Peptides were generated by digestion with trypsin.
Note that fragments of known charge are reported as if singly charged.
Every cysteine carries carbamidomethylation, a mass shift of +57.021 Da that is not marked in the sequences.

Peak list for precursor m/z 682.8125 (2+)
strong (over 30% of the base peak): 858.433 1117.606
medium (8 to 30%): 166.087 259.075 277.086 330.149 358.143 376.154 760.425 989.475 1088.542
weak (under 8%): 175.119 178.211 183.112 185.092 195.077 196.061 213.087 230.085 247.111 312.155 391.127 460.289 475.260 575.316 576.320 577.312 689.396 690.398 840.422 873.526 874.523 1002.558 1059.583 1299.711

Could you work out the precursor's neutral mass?
Evaluating 2 × (m/z − 1.00728) gives 1363.610 Da.

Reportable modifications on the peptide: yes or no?
Yes. What should be reported: oxidation on M2.

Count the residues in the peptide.
Its length is 12 residues.

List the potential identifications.
EM[+15.9949]VMPGEDATLR, 99%

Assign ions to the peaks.
  858.433 y8
  989.475 y9
  358.143 b3-H2O
  259.075 b2-H2O
  1088.542 y10
  376.154 b3
  277.086 b2
  460.289 y4
  247.111 internal M[+15.9949]V
  175.119 y1
  213.087 b2-CH4SO
  575.316 y5
  840.422 y8-H2O
  312.155 b3-CH4SO

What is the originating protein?
Elongation factor Tu (LOC113491704, A0A7E5V8K9, Trichoplusia ni), residues 396 to 407.

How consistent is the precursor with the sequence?
Expected m/z 682.8129; deviation -0.5 ppm.

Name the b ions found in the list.
b2 and b3.

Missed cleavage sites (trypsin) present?
No, none.